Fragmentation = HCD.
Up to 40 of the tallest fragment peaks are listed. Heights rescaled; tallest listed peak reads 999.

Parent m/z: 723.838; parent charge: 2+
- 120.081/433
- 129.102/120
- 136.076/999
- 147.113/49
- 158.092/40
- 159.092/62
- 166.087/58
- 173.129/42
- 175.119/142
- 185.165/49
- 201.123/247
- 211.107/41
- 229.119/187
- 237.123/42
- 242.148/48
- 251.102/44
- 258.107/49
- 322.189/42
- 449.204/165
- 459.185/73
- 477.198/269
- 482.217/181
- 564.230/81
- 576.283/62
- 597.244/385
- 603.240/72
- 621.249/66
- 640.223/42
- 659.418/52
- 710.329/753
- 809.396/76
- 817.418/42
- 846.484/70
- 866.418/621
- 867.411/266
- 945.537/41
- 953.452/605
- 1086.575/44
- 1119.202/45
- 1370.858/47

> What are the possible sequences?
QTTYSGVIDC(cam)FR, probability 99%

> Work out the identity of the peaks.
120.081 F immonium; 136.076 Y immonium; 158.092 y1-NH3; 175.119 y1; 201.123 internal ID-CO; 229.119 internal ID; 251.102 internal YS; 322.189 y2; 477.198 b4-NH3; 482.217 y3; 564.230 b5-NH3; 597.244 y4; 621.249 b6-NH3; 710.329 y5; 809.396 y6; 866.418 y7; 953.452 y8

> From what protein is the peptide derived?
Electrogenic aspartate/glutamate antiporter SLC25A12, mitochondrial (SLC25A12, O75746), residues 554 to 565; number of other genes with the same peptide: 1.